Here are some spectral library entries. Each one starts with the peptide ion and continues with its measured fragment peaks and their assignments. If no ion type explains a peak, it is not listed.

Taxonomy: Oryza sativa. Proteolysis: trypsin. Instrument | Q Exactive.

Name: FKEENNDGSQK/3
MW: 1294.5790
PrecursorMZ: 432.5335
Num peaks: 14
101.0717 119 immonium Q
102.0554 158 immonium E
120.0813 999 immonium F
129.1026 719 y1-H2O
130.0866 94 y1-NH3
147.1129 140 y1
257.1615 24 y2-H2O
258.1451 140 y2-NH3
275.1716 41 y2
276.1700 50 b2
362.2046 51 y3
401.2191 29 y4-H2O
419.2260 253 y4
534.2546 155 b4
Probability correct: 0.99

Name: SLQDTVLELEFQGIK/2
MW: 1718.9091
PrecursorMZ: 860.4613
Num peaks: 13
101.0713 468 immonium Q
120.0811 229 immonium F
147.1128 178 y1
173.1283 999 a2
201.1232 585 b2
244.0927 158 internal QD
317.2175 228 y3
444.2119 162 b4
721.3887 163 y6
834.4625 177 y7
963.5071 465 y8
1076.5858 425 y9
1175.6691 157 y10
Probability correct: 0.99